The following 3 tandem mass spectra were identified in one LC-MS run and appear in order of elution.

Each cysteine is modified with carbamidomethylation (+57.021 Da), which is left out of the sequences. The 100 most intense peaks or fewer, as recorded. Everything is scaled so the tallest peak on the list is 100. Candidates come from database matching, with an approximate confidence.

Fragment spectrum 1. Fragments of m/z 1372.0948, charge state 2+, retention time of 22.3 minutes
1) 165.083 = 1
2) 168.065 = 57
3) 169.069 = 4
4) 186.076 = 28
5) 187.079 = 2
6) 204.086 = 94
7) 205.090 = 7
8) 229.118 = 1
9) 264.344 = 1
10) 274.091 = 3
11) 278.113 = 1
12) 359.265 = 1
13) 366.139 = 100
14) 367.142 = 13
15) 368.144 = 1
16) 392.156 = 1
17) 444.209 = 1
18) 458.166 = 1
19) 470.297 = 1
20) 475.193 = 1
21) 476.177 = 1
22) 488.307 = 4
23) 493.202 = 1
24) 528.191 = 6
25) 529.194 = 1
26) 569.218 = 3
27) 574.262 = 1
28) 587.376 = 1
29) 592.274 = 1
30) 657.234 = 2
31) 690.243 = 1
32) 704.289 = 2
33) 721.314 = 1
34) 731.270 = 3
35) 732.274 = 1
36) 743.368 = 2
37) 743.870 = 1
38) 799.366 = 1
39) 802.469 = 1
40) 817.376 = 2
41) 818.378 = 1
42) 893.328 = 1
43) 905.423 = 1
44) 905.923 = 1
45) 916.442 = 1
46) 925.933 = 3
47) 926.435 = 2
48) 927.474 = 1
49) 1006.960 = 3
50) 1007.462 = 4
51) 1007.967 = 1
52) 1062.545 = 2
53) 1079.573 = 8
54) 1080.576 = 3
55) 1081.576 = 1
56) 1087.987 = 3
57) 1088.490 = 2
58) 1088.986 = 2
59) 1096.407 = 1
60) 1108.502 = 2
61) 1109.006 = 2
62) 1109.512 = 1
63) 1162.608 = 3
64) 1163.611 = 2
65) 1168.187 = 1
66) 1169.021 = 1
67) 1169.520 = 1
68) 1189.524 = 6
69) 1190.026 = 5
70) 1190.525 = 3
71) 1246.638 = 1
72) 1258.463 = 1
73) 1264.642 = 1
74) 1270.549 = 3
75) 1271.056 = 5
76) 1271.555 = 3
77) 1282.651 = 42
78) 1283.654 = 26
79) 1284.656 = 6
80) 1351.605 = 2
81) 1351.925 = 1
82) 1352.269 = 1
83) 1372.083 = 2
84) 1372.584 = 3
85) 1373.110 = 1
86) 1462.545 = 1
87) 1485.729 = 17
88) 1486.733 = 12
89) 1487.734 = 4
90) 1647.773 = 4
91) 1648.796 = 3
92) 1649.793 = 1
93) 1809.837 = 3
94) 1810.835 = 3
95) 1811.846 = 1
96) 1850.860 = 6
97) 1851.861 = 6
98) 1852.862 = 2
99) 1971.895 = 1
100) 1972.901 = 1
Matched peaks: 359.27 y3 +IVK, 488.31 y4 +E, 587.38 y5 +V, 721.31 b6, 470.30 y4-18, 475.19 b4-18, 476.18 b4-17, 574.26 b5-18, 704.29 b6-17, 817.38 b7-17, 916.44 b8-17, 168.07 oxonium HexNAc-2H2O, 186.08 oxonium HexNAc-H2O, 204.09 oxonium HexNAc, 366.14 oxonium HexHexNAc, 528.19 oxonium Hex2HexNAc, 743.37 Y2^2, 1079.57 Y0, 1282.65 Y1, 1485.73 Y2, 1647.77 Y3, 1809.84 Y4, 1971.90 Y5, 229.12 internal VE, 444.21 internal NTVE, 169.07 oxonium HexNAc-2H2O+i, 187.08 oxonium HexNAc-H2O+i, 205.09 oxonium HexNAc+i, 367.14 oxonium HexHexNAc+i, 368.14 oxonium HexHexNAc+2i, 529.19 oxonium Hex2HexNAc+i, 743.87 Y2^2+i, 818.38 b7-17+i, 1080.58 Y0+i, 1081.58 Y0+2i, 1283.65 Y1+i, 1284.66 Y1+2i, 1486.73 Y2+i, 1487.73 Y2+2i, 1810.84 Y4+i, 1811.85 Y4+2i, 1972.90 Y5+i
First choice: YN[Glycan:HexNAc5Hex4]NTVEIVK
Reliability: 90%
Mods: an N-glycan of composition HexNAc5Hex4 on N2; Residues whose order the peaks leave open: Y1-T4, I7-K9

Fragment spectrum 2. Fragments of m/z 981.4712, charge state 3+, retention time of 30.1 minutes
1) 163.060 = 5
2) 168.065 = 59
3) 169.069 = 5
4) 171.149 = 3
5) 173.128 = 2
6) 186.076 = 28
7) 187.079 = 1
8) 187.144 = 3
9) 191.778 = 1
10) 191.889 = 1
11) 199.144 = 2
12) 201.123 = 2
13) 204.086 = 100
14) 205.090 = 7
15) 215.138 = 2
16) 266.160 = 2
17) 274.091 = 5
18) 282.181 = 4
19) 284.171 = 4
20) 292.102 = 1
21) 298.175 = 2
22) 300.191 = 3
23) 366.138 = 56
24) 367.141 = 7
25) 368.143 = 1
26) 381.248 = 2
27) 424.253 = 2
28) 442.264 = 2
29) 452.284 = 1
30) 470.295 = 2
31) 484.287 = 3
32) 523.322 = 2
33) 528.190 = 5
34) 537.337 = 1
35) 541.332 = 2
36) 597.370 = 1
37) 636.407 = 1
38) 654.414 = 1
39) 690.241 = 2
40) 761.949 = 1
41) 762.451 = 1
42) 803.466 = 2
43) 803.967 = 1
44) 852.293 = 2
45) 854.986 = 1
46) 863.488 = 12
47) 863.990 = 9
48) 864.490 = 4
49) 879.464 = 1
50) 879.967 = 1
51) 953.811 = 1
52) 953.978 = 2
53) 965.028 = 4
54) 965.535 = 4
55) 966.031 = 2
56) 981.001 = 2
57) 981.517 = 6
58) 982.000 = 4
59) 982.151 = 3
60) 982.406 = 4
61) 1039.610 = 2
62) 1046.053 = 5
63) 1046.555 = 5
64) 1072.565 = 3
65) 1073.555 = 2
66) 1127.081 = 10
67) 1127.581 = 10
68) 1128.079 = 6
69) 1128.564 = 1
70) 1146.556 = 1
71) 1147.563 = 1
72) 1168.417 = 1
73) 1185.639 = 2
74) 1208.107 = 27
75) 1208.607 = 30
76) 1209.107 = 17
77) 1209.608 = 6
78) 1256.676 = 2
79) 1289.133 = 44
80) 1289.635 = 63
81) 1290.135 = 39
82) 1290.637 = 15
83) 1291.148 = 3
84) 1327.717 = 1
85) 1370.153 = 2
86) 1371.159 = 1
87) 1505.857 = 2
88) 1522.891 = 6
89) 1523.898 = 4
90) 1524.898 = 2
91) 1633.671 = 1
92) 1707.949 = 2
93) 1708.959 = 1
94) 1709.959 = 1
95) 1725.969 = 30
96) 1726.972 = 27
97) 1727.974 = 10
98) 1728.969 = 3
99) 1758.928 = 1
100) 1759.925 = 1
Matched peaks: 284.17 y2 +HK, 484.29 y4 +SI, 597.37 y5 +I, 199.14 b2 +VV, 300.19 b3 +T, 470.30 b5 +VA, 541.33 b6 +A, 654.41 b7 +L, 1039.61 b11, 266.16 y2-18, 282.18 b3-18, 381.25 b4-18, 452.28 b5-18, 523.32 b6-18, 636.41 b7-18, 171.15 a2, 168.07 oxonium HexNAc-2H2O, 186.08 oxonium HexNAc-H2O, 204.09 oxonium HexNAc, 366.14 oxonium HexHexNAc, 528.19 oxonium Hex2HexNAc, 761.95 Y0^2, 863.49 Y1^2, 965.03 Y2^2, 1046.05 Y3^2, 1127.08 Y4^2, 1208.11 Y5^2, 1522.89 Y0, 1725.97 Y1, 173.13 internal VT-28, 201.12 internal VT, 169.07 oxonium HexNAc-2H2O+i, 187.08 oxonium HexNAc-H2O+i, 205.09 oxonium HexNAc+i, 367.14 oxonium HexHexNAc+i, 368.14 oxonium HexHexNAc+2i, 762.45 Y0^2+i, 863.99 Y1^2+i, 864.49 Y1^2+2i, 965.54 Y2^2+i, 966.03 Y2^2+2i, 1046.56 Y3^2+i, 1127.58 Y4^2+i, 1128.08 Y4^2+2i, 1208.61 Y5^2+i, 1209.11 Y5^2+2i, 1209.61 Y5^2+3i, 1523.90 Y0+i, 1524.90 Y0+2i, 1726.97 Y1+i, 1727.97 Y1+2i, 1728.97 Y1+3i
First choice: VVTVAALGTNISIHK with an N-glycan of about 1420 Da, composition not settled
Reliability: 90%

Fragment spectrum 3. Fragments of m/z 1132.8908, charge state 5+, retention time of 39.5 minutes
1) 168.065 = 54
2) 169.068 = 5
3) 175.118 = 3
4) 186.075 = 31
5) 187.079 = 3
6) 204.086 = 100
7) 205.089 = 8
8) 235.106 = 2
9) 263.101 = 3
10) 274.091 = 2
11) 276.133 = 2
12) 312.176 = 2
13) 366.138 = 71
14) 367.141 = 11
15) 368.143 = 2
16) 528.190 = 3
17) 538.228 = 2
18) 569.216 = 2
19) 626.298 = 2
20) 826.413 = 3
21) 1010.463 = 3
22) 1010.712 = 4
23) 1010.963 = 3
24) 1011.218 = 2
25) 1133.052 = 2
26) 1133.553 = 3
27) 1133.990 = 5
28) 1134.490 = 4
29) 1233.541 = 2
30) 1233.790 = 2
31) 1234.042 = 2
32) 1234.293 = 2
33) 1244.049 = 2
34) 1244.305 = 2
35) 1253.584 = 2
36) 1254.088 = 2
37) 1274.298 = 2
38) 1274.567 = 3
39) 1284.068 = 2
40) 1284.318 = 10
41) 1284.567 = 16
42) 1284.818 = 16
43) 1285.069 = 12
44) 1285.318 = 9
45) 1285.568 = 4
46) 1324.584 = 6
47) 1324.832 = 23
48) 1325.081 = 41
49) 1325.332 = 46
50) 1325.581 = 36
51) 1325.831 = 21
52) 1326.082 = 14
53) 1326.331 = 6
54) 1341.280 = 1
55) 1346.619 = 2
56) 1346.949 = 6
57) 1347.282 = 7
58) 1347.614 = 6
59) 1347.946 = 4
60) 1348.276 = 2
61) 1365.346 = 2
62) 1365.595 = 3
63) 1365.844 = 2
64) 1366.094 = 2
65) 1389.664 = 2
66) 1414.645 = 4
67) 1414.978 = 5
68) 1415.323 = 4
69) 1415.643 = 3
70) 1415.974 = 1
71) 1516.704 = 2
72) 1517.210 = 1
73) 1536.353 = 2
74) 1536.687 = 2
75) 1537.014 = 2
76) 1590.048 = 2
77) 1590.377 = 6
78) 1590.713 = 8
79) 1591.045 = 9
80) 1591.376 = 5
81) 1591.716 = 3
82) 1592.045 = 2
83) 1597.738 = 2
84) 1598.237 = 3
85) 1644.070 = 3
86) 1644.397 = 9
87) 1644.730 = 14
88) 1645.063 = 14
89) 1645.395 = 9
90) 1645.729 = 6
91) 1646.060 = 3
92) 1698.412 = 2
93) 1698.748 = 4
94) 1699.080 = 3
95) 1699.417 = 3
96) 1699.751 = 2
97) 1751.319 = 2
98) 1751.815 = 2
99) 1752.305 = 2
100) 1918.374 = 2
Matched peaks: 175.12 y1 +R, 312.18 y2 +H, 626.30 y5 +ANE, 826.41 y7 +TV, 263.10 b2 +FD, 538.23 b4 +FQ, 1274.57 b23^2, 235.11 a2, 168.07 oxonium HexNAc-2H2O, 186.08 oxonium HexNAc-H2O, 204.09 oxonium HexNAc, 366.14 oxonium HexHexNAc, 528.19 oxonium Hex2HexNAc, 1346.62 Y1^3, 276.13 internal FQ, 169.07 oxonium HexNAc-2H2O+i, 187.08 oxonium HexNAc-H2O+i, 205.09 oxonium HexNAc+i, 367.14 oxonium HexHexNAc+i, 368.14 oxonium HexHexNAc+2i, 1346.95 Y1^3+i, 1347.28 Y1^3+2i, 1347.61 Y1^3+3i
First choice: FDFQGTCEYLLSAPCHGPPLGAEN[Glycan:HexNAc5Hex5]FTVTVANEHR
Reliability: 90%
Mods: an N-glycan of composition HexNAc5Hex5 on N24; Residues whose order the peaks leave open: F1-D2, F3-Q4, G5-E23, N24-V27, T28-V29, A30-E32

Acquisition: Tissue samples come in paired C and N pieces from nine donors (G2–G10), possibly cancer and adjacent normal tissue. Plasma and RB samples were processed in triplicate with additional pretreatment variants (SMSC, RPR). For digestion, trypsin was used. Fragmentation type: HCD.